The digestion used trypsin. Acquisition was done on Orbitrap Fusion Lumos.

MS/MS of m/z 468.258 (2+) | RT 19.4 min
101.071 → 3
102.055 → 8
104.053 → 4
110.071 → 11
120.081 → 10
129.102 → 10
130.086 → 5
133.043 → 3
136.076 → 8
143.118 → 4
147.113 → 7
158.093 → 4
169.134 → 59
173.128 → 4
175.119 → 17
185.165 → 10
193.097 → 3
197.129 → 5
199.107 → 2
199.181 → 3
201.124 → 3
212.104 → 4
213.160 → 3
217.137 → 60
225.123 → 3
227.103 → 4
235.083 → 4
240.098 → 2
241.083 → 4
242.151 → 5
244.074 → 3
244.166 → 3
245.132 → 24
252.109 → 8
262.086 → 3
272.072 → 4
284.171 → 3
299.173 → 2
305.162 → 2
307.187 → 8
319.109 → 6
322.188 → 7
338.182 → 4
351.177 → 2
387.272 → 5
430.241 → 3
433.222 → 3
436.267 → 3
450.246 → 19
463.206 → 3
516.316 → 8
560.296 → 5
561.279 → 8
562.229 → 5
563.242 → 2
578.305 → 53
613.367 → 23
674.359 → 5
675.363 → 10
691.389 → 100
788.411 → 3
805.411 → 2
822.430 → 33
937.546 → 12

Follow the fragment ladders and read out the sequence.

The uncharged mass of the precursor at m/z 468.258 (2+) is 934.501 Da.

y ions, from the C-terminus, starting at water plus a proton (19.018):
y1 175.119: +156.101 = R
y2 322.188: +147.069 = F
y3 450.246: +128.058 = Q
y4 578.305: +128.059 = Q
y5 691.389: +113.084 = L/I
y6 822.430: +131.041 = M
Beyond the last y ion, up to the whole peptide (MH+): 113.08 = L/I

With a calculated mass of 934.506 Da, LMIQQFR is the matched peptide. Caveat: nothing in these steps tells L from I.

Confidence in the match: 0.90
Peaks accounted for:
ion	m/z
y1	175.12
y2	322.19
y3	450.25
y4	578.31
y5	691.39
y6	822.43
b2	245.13
y1-NH3	158.09
y2-NH3	305.16
y3-NH3	433.22
y4-H2O	560.30
y4-NH3	561.28
y5-NH3	674.36
y6-NH3	805.41
a2	217.14
int(IQ)	242.15
immonium Q	101.07
immonium M	104.05
immonium F	120.08
Probable second peptide in the scan: LVNHPNIPELVR (3+), giving b2 213.16, y3 387.27, y4 516.32, y5 613.37, b6 675.36, y8 937.55